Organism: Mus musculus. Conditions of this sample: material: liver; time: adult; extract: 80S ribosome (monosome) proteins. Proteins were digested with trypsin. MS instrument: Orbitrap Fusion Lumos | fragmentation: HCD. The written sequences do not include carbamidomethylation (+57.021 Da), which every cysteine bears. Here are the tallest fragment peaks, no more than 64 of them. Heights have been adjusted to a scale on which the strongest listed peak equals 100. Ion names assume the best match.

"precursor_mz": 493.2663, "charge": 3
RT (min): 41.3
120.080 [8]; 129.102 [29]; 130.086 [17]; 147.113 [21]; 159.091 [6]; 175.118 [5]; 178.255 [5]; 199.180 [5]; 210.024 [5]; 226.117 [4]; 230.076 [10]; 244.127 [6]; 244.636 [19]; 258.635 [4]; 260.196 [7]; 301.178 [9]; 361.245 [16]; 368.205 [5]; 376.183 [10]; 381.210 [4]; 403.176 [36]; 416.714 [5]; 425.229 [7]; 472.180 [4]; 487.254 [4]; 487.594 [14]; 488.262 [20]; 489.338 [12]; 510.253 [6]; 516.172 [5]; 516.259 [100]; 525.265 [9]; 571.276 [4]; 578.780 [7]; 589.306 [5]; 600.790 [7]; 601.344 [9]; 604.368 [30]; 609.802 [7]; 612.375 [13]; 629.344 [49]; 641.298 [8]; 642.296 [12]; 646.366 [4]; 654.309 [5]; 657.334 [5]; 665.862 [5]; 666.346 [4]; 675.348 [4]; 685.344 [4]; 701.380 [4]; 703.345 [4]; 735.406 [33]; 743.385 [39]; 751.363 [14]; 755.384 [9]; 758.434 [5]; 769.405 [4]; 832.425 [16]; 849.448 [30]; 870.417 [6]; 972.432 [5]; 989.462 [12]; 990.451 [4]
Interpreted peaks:
- 147.113: y1
- 260.196: y2
- 361.245: y3
- 489.338: y4
- 604.368: y5
- 735.406: y6
- 368.205: y6 2+
- 849.448: y7
- 425.229: y7 2+
- 403.176: b3
- 516.259: b4
- 258.635: b4 2+
- 629.344: b5
- 743.385: b6
- 989.462: b8
- 609.802: b10 2+
- 666.346: b11 2+
- 129.102: y1-H2O
- 130.086: y1-NH3
- 832.425: y7-NH3
- 416.714: y7-NH3 2+
- 972.432: b8-NH3
- 600.790: b10-H2O 2+
- 657.334: b11-H2O 2+
- 488.262: a4
- 601.344: a5
- 487.594: prec-NH3 3+
- 244.127: DK internal
Candidates, best first:
1) MRDILNMDKTLK 0.99
Modified residues: none | Monoisotopic mass: 1476.7793 Da | Explained intensity: 69% | Bond coverage: 9 of 11 | Protein: Carbamoyl-phosphate synthase [ammonia], mitochondrial (Cps1, Q8C196)